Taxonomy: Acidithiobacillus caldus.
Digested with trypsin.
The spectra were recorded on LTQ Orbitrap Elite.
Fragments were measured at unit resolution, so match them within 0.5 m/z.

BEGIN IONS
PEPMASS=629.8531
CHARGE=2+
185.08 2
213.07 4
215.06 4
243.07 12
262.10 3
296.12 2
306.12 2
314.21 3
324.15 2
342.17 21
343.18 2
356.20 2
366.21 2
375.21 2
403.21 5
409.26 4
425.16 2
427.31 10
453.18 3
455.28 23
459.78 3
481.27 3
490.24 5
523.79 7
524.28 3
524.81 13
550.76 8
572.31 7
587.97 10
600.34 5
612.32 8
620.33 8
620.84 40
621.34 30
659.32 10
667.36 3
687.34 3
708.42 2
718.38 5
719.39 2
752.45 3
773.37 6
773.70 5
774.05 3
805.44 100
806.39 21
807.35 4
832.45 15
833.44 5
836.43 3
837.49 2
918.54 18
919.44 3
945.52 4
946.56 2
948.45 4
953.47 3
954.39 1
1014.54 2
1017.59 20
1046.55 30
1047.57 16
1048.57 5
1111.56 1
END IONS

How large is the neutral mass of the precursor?
1257.692 Da, from (m/z − 1.00728) × 2.

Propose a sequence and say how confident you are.
IVTINDIDISR
Confidence in the match: firm

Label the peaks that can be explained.
| m/z | ion |
|---|---|
| 185.08 | a2 |
| 213.07 | b2 |
| 262.10 | y2 |
| 296.12 | b3-18 |
| 314.21 | b3 |
| 375.21 | y3 |
| 409.26 | b4-18 |
| 427.31 | b4 |
| 490.24 | y4 |
| 523.79 | y9^2 |
| 524.28 | b5-17 |
| 620.84 | p-18^2 |
| 718.38 | y6 |
| 719.39 | y6+i |
| 752.45 | b7-17 |
| 832.45 | y7 |
| 833.44 | y7+i |
| 945.52 | y8 |
| 946.56 | y8+i |
| 1046.55 | y9 |
| 1047.57 | y9+i |

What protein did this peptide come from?
Pilus assembly protein PilO (BAE27_14550, A0A1E7YUK2), residues 161 to 171.

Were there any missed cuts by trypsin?
Count: 0.